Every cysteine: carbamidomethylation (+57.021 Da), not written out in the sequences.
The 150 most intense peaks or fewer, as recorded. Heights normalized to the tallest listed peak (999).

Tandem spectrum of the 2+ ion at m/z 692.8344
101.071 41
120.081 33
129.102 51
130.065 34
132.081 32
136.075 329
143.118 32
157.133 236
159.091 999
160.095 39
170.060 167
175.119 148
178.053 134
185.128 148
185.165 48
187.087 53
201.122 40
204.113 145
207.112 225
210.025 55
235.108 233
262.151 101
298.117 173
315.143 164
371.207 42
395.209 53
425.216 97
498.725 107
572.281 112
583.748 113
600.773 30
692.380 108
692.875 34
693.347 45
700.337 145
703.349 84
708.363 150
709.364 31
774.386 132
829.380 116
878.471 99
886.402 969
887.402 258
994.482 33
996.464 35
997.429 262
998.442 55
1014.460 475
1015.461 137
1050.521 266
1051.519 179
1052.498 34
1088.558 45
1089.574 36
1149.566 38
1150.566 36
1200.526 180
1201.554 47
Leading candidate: ALWQGEQFYSR
P(correct): 0.99
Not ruled out: none
Bond coverage: 9 of 10 | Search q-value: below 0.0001 | Taxon: Amycolatopsis mediterranei | Precursor neutral mass: 1383.654 Da | Stretches of unproven order: A1-L2
Matched peaks: [(159.091, "immonium W"), (886.402, "y7"), (1014.460, "y8"), (136.075, "immonium Y"), (997.429, "y8-NH3"), (887.402, "y7 13C"), (157.133, "a2"), (1200.526, "y9"), (315.143, "internal WQ"), (175.119, "y1"), (185.128, "b2"), (700.337, "y5"), (1015.461, "y8 13C"), (829.380, "y6"), (572.281, "y4"), (498.725, "y8-H2O^2"), (262.151, "y2"), (425.216, "y3"), (371.207, "b3"), (101.071, "immonium Q"), (160.095, "immonium W 13C"), (120.081, "immonium F"), (600.773, "y9^2")]

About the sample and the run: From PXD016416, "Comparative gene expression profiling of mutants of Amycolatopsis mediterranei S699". The sample was taken from Amycolatopsis mediterranei S699. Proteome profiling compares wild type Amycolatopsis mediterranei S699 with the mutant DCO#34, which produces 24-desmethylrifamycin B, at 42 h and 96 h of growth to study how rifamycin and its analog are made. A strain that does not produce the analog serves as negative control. Sample conditions: material: cells. Protein cleavage by trypsin. MS used: Q Exactive.